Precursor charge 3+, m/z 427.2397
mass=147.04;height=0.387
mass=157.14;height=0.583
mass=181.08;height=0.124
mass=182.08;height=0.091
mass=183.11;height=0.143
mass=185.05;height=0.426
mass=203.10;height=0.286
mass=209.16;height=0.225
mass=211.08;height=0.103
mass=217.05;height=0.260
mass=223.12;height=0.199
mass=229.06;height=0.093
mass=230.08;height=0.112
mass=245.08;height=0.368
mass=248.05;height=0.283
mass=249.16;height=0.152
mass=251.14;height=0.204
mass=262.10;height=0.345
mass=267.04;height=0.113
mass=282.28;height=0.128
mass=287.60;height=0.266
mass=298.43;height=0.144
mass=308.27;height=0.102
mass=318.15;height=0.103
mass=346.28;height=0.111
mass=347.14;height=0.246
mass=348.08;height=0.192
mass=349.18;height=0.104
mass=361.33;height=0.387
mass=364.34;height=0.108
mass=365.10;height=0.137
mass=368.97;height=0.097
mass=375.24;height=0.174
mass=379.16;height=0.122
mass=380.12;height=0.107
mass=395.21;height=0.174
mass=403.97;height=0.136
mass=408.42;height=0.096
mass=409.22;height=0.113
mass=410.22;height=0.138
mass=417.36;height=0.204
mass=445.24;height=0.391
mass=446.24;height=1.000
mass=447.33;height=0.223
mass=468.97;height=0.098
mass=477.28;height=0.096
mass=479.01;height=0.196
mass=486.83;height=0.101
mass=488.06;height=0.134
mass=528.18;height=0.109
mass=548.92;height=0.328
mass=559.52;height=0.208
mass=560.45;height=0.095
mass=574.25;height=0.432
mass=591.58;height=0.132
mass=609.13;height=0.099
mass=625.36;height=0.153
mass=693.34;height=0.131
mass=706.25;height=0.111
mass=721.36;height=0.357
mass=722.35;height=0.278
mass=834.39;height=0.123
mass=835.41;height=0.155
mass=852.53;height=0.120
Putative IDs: {"PPLHEFLPTTK": "near certain, 99%"}
Mods: none; Calculated mass: 1278.6972 Da; Matched intensity: 35%; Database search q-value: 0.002; Protein match: Pyruvate, phosphate dikinase (ppdK, D6GPQ7); Residues: 620-630; Residues the ladder does not order: P1-L3
Assigned peaks:
mass=147.04;height=0.387 (y1)
mass=157.14;height=0.583 (none)
mass=181.08;height=0.124 (none)
mass=182.08;height=0.091 (none)
mass=183.11;height=0.143 (none)
mass=185.05;height=0.426 (none)
mass=203.10;height=0.286 (none)
mass=209.16;height=0.225 (none)
mass=211.08;height=0.103 (none)
mass=217.05;height=0.260 (none)
mass=223.12;height=0.199 (b4²⁺)
mass=229.06;height=0.093 (none)
mass=230.08;height=0.112 (none)
mass=245.08;height=0.368 (none)
mass=248.05;height=0.283 (y2)
mass=249.16;height=0.152 (none)
mass=251.14;height=0.204 (none)
mass=262.10;height=0.345 (none)
mass=267.04;height=0.113 (none)
mass=282.28;height=0.128 (none)
mass=287.60;height=0.266 (b5²⁺)
mass=298.43;height=0.144 (none)
mass=308.27;height=0.102 (b3)
mass=318.15;height=0.103 (none)
mass=346.28;height=0.111 (none)
mass=347.14;height=0.246 (none)
mass=348.08;height=0.192 (none)
mass=349.18;height=0.104 (y3)
mass=361.33;height=0.387 (b6²⁺)
mass=364.34;height=0.108 (none)
mass=365.10;height=0.137 (none)
mass=368.97;height=0.097 (none)
mass=375.24;height=0.174 (none)
mass=379.16;height=0.122 (none)
mass=380.12;height=0.107 (none)
mass=395.21;height=0.174 (none)
mass=403.97;height=0.136 (none)
mass=408.42;height=0.096 (none)
mass=409.22;height=0.113 (none)
mass=410.22;height=0.138 (none)
mass=417.36;height=0.204 (none)
mass=445.24;height=0.391 (b4)
mass=446.24;height=1.000 (y4)
mass=447.33;height=0.223 (y4 13C)
mass=468.97;height=0.098 (none)
mass=477.28;height=0.096 (none)
mass=479.01;height=0.196 (none)
mass=486.83;height=0.101 (y8²⁺)
mass=488.06;height=0.134 (none)
mass=528.18;height=0.109 (none)
mass=548.92;height=0.328 (none)
mass=559.52;height=0.208 (none)
mass=560.45;height=0.095 (none)
mass=574.25;height=0.432 (b5)
mass=591.58;height=0.132 (none)
mass=609.13;height=0.099 (none)
mass=625.36;height=0.153 (none)
mass=693.34;height=0.131 (none)
mass=706.25;height=0.111 (none)
mass=721.36;height=0.357 (b6)
mass=722.35;height=0.278 (none)
mass=834.39;height=0.123 (b7)
mass=835.41;height=0.155 (y7)
mass=852.53;height=0.120 (none)

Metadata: This sample is of Filifactor alocis origin. Digestion of the proteins employed trypsin. The peptide ions were fragmented by HCD; the mass spectrometer was Orbitrap Fusion. MS2 resolution: low (0.5 m/z tolerance).